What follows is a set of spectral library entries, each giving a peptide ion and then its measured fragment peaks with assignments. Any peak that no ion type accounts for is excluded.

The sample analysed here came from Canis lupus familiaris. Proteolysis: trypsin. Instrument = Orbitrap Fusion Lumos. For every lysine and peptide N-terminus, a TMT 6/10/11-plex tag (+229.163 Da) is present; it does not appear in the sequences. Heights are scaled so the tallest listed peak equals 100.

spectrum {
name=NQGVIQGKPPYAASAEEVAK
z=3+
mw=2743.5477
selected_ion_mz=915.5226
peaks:
mz=230.170, I=100, annotation=intact tag
mz=642.396, I=90, annotation=b(8) 2+
mz=376.275, I=44, annotation=y(1)
mz=1461.781, I=40, annotation=y(12)
mz=1100.093, I=40, annotation=b(17) 2+
mz=628.359, I=33, annotation=b(4)
mz=1104.615, I=28, annotation=y(9)
mz=731.392, I=26, annotation=y(12) 2+
mz=447.312, I=26, annotation=y(2)
mz=741.446, I=25, annotation=b(5)
mz=1364.730, I=23, annotation=y(11)
mz=633.883, I=23, annotation=b(8)-NH3 2+
mz=546.381, I=23, annotation=y(3)
mz=529.290, I=22, annotation=b(3)
mz=344.213, I=22, annotation=b(1)
mz=472.271, I=19, annotation=b(2)
mz=1283.782, I=19, annotation=b(8)
mz=1033.572, I=18, annotation=y(8)
mz=1255.792, I=18, annotation=a(8)
mz=856.500, I=18, annotation=b(12) 2+
mz=1149.628, I=16, annotation=b(18) 2+
mz=962.540, I=16, annotation=y(7)
}
Conf.: 99%

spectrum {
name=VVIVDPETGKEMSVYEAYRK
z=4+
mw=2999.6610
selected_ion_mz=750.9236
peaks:
mz=2246.189, I=100, annotation=y(15)
mz=755.487, I=55, annotation=b(5)
mz=230.170, I=35, annotation=intact tag
mz=329.238, I=18, annotation=b(1)
mz=428.306, I=16, annotation=b(2)
mz=541.391, I=14, annotation=b(3)
mz=376.276, I=12, annotation=y(1)
mz=640.461, I=10, annotation=b(4)
mz=383.743, I=10, annotation=y(4) 2+
mz=746.669, I=8, annotation=p-NH3 4+
mz=301.243, I=8, annotation=a(1)
mz=688.366, I=7, annotation=y(9) 2+
mz=2460.292, I=6, annotation=y(17)
mz=858.464, I=6, annotation=y(18) 3+
mz=2672.439, I=6, annotation=y(19)
mz=2020.100, I=6, annotation=y(13)
mz=878.498, I=5, annotation=y(5)-NH3
mz=1844.047, I=5, annotation=b(13)
mz=640.356, I=4, annotation=y(12) 3+
mz=717.047, I=4, annotation=y(14) 3+
mz=1375.734, I=4, annotation=y(9)
mz=1504.778, I=4, annotation=y(10)
mz=136.076, I=3, annotation=Imm-Y
}
Conf.: 99%